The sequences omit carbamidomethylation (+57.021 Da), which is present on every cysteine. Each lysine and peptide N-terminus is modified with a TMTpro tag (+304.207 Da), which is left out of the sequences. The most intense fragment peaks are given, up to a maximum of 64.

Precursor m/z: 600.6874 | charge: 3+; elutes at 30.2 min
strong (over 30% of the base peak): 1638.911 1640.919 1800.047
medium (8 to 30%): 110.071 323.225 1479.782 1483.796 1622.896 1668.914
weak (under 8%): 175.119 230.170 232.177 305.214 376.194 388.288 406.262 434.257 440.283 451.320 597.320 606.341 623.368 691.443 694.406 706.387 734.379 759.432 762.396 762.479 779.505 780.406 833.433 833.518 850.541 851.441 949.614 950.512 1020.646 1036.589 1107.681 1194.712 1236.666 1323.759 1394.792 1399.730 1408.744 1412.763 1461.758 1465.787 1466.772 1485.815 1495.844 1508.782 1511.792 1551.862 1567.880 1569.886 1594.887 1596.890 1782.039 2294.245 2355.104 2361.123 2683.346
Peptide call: TAESSAVAATKR
Probability: 0.90
Runners-up: none close
Molecular formula: C64[13C]14H136N18[15N]4O25; Monoisotopic mass: 1799.0398 Da; Share of listed intensity explained: 32%; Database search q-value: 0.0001; Observed mass: 1799.040 Da; Order not fixed by the main ion series: A9-K11
Interpreted peaks: 175.119: y1; 305.214: tag ion; 406.262: b1; 606.341: b3; 691.443: y3-NH3; 762.396: b5-H2O; 762.479: y4-NH3; 779.505: y4; 780.406: b5; 833.433: b6-H2O; 833.518: y5-NH3; 850.541: y5; 851.441: b6; 949.614: y6; 950.512: b7; 1020.646: y7; 1107.681: y8; 1194.712: y9; 1323.759: y10; 1394.792: y11; 1800.047: precursor

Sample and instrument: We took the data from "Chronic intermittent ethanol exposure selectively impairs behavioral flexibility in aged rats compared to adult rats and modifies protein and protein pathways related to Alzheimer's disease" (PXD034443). Source organism: Rattus norvegicus. Sample details: material: hippocampus; time: aged (70 weeks old at start); tmt mix: ethanol gavage and water gavage rats; fraction: 3. Digestion was done with trypsin. The instrument in this experiment was Q Exactive HF.